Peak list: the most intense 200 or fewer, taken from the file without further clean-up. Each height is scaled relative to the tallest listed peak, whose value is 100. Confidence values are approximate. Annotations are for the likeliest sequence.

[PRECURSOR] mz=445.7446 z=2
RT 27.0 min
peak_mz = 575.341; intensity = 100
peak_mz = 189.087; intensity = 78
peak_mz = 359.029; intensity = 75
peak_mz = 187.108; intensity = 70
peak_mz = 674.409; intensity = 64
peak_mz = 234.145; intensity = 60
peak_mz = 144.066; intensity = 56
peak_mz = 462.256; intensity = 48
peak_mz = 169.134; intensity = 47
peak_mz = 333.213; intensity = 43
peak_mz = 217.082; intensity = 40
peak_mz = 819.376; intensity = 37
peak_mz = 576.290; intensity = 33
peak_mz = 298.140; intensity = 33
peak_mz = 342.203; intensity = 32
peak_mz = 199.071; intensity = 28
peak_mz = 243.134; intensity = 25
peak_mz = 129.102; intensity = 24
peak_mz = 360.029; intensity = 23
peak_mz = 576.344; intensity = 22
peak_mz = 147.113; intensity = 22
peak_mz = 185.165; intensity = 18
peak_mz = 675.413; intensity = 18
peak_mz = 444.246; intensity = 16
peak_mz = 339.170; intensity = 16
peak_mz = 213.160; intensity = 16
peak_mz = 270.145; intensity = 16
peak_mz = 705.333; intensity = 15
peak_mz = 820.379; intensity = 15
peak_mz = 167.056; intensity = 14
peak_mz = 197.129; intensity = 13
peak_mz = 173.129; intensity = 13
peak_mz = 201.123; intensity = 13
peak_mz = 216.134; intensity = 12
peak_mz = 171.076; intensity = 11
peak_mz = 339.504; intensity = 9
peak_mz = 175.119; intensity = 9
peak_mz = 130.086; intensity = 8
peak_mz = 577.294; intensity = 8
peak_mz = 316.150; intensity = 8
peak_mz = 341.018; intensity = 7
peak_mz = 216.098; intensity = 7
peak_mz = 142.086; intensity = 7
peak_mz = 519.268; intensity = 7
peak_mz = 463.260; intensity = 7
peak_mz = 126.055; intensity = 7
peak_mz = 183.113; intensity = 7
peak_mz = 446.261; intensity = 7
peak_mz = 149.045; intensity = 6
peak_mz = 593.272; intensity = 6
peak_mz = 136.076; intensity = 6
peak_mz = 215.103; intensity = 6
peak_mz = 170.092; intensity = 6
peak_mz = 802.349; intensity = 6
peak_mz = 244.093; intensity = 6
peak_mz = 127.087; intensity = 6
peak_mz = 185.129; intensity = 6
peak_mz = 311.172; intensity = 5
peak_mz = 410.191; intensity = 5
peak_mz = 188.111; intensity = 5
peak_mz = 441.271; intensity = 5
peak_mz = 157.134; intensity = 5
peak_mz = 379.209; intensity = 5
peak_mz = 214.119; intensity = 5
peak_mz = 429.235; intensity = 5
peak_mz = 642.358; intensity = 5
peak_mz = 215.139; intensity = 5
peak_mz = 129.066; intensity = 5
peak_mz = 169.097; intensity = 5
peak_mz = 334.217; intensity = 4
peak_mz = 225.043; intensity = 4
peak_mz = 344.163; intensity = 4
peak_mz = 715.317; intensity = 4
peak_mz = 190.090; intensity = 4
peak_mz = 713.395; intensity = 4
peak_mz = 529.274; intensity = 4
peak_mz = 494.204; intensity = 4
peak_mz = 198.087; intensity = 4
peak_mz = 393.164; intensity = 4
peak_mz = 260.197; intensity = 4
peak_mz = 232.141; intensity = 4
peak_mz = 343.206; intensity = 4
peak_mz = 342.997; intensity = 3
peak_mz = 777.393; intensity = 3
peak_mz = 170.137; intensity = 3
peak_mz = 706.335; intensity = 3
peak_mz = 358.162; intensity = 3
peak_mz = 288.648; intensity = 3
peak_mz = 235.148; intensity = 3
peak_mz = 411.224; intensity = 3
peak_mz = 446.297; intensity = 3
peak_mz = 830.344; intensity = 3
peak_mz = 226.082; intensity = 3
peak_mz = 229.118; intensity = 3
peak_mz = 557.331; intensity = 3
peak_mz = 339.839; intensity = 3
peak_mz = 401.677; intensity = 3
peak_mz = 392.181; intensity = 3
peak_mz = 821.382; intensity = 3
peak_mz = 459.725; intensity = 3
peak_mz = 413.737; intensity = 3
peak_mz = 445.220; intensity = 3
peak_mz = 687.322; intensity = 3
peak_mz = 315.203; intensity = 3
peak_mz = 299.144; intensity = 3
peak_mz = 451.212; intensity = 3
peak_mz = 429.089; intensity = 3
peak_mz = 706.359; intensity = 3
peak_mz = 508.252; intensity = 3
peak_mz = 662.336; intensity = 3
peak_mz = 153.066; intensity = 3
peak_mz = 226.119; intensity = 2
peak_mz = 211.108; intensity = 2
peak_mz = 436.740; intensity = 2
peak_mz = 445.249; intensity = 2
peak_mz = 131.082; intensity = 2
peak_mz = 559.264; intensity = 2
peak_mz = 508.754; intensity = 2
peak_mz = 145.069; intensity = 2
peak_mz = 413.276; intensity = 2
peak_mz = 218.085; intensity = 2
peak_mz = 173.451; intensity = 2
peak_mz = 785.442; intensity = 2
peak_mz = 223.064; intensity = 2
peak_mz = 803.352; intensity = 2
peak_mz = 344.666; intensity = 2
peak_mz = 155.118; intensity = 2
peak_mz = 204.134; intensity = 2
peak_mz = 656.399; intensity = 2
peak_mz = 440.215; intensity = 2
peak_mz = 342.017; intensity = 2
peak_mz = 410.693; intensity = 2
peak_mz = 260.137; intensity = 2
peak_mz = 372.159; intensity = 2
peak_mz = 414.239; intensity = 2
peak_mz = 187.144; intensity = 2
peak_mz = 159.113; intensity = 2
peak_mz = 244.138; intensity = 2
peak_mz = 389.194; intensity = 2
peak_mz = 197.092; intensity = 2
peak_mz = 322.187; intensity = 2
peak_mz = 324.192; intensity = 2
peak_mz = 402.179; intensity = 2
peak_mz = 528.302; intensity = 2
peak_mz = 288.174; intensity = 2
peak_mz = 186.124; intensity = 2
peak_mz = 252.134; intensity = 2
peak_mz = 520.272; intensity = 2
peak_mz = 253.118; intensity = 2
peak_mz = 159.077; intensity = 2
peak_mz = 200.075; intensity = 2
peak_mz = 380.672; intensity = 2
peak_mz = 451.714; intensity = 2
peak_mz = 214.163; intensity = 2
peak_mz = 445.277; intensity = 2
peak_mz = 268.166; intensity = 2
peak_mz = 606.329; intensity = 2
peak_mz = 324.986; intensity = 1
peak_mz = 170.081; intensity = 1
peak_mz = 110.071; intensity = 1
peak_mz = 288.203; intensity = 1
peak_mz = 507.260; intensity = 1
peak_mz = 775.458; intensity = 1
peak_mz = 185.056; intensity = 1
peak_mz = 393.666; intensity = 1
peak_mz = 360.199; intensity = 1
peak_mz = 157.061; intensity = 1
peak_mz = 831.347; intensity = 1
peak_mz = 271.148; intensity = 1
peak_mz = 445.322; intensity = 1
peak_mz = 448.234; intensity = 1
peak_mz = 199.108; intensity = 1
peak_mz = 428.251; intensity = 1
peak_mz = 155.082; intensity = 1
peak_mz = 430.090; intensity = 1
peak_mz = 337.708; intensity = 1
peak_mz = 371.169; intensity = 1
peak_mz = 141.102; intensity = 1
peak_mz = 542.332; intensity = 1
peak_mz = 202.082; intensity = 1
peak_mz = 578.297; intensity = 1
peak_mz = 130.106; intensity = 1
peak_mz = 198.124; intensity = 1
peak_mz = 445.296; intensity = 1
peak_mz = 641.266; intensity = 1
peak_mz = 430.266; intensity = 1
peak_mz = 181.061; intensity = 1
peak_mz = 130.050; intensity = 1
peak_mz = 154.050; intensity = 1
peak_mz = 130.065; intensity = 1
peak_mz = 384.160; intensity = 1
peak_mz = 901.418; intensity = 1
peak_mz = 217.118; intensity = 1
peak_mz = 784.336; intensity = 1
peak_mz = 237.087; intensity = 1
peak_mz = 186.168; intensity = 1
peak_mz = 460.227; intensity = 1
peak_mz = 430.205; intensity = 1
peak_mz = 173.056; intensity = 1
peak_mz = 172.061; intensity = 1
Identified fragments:
y1-H2O 129.102
y1-NH3 130.086
y1 147.113
int. VS-CO 159.113
int. VS-H2O 169.097
int. TV-CO 173.129
int. TV-H2O 183.113
int. VI-CO 185.165
int. VI-CO isotope 186.168
int. VS 187.108
int. VS isotope 188.111
a2 189.087
a2 isotope 190.090
b2-H2O 199.071
b2-H2O isotope 200.075
int. TV 201.123
int. EV-H2O 211.108
int. VI 213.160
int. VI isotope 214.163
int. IE-CO 215.139
y2-H2O 216.134
b2 217.082
y2-NH3 217.118
b2 isotope 218.085
int. EV 229.118
y2 234.145
y2 isotope 235.148
int. IE 243.134
int. IE isotope 244.138
y5^2 288.174
b3-H2O 298.140
b3-H2O isotope 299.144
y3-H2O 315.203
b3 316.150
int. VIE-H2O 324.192
y3 333.213
y3 isotope 334.217
y6^2 337.708
int. VIE 342.203
int. VIE isotope 343.206
b4-H2O 411.224
b4 429.235
precursor-H2O^2 436.740
int. VIEV 441.271
y4-H2O 444.246
y4-H2O isotope 445.249
y4 462.256
y4 isotope 463.260
y5-H2O 557.331
y5 575.341
y5 isotope 576.344
y6-H2O 656.399
y6 674.409
y6 isotope 675.413
y7 775.458
First choice: DTVIEVSK (confident, 99%)
Chemical formula: C38H67N9O15
Calculated monoisotopic mass: 889.4757 Da
Intensity explained: 55%
Bond coverage: 7 of 7
Organism: Sulfurospirillum multivorans

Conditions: Organisms in this study: Sulfurospirillum multivorans and Sulfurospirillum cavolei NBRC 109482. The sample: material: cells; extract: crude extract, short SDS gel cleanup. The enzyme used for digestion was trypsin. The instrument in this experiment was Orbitrap Fusion; ions were fragmented by HCD.